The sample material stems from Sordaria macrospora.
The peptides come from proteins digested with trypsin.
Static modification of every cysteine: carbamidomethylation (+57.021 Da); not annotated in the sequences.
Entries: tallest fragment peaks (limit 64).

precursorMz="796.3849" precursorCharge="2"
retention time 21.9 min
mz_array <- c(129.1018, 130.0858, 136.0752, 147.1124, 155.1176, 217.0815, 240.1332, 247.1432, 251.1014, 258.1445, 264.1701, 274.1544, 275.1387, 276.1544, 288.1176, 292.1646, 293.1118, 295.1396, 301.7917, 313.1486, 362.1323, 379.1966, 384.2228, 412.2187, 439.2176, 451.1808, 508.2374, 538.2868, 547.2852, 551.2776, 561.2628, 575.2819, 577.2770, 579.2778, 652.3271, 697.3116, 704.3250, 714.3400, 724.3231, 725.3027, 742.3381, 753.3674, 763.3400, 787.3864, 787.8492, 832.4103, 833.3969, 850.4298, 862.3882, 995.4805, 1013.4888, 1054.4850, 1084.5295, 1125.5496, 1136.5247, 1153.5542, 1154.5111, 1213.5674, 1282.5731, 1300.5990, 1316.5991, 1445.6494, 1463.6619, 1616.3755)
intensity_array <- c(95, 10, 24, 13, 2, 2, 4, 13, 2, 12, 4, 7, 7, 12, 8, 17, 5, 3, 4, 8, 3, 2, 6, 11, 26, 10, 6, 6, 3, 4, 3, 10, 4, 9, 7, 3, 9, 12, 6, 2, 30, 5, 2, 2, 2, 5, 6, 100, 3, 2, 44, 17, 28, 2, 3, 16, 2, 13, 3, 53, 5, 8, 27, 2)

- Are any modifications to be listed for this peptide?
  None to report.

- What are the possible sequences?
  KYSEAYPTNVYEK
Conf.: almost certain

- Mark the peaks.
  129.1018 y1-H2O
130.0858 y1-NH3
136.0752 immonium Y
147.1124 y1
217.0815 SE internal
251.1014 YS internal
258.1445 y2-H2O
264.1701 a2
274.1544 b2-H2O
275.1387 b2-NH3
276.1544 y2
288.1176 SEA internal
292.1646 b2
293.1118 YE internal
295.1396 PTN-H2O internal
313.1486 PTN internal
379.1966 b3
412.2187 PTNV internal
439.2176 y3
451.1808 YSEA internal
508.2374 b4
538.2868 y4
551.2776 a5
561.2628 b5-H2O
575.2819 PTNVY internal
577.2770 b10^2+
579.2778 b5
652.3271 y5
704.3250 PTNVYE internal
714.3400 a6
724.3231 b6-H2O
742.3381 b6
753.3674 y6
832.4103 y7-H2O
833.3969 y7-NH3
850.4298 y7
995.4805 y8-H2O
1013.4888 y8
1054.4850 b9
1084.5295 y9
1125.5496 a10
1136.5247 b10-NH3
1153.5542 b10
1213.5674 y10
1300.5990 y11
1316.5991 b11
1445.6494 b12
1463.6619 y12

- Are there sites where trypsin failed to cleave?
  It contains 1, located after K1.

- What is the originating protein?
  NUP133 protein (SMACR_06181, A0A8S8ZYP3), residues 925 to 937.

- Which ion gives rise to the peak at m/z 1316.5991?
  Identity of m/z 1316.5991: b11 - the first 11 residues (KYSEAYPTNVY), charge 1+.